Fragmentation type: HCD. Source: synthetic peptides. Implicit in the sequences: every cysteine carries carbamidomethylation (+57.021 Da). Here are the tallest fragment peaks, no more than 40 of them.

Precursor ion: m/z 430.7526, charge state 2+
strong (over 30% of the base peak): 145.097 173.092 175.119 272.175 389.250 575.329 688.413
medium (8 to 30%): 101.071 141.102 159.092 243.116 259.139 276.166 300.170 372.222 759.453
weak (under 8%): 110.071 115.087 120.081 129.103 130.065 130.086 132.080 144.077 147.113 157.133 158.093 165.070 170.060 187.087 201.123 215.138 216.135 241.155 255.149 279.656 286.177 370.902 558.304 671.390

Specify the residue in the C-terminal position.
Arginine (R)

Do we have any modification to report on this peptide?
No, none.

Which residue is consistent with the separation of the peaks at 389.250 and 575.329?
The gap amounts to 186.079; the matching residue is tryptophan (W) at residue mass 186.079.

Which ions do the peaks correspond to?
y1+ +R	175.12
y2+ +T	276.17
y3+ +I	389.25
y4+ +W	575.33
y5+ +L	688.41
y6+ +A	759.45
b2+ +TA	173.09
b3+ +L	286.18
y1-NH3+	158.09
y2-NH3+	259.14
y3-NH3+	372.22
y4-NH3+	558.30
y4-NH3++	279.66
y5-NH3+	671.39
a2+	145.10
internal IT	215.14
internal LW-CO	272.18
internal LW	300.17
imm. W	159.09

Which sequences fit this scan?
TALWITR
How sure: near certain
Alternatives: none

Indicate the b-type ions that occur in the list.
b2 and b3.

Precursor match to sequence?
-1.1 ppm, based on a calculated m/z of 430.7531.

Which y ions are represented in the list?
y1, y2, y3, y4, y5 and y6.

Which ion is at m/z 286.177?
That's b3+ at m/z 286.177, in other words the first 3 residues (TAL), charge 1+.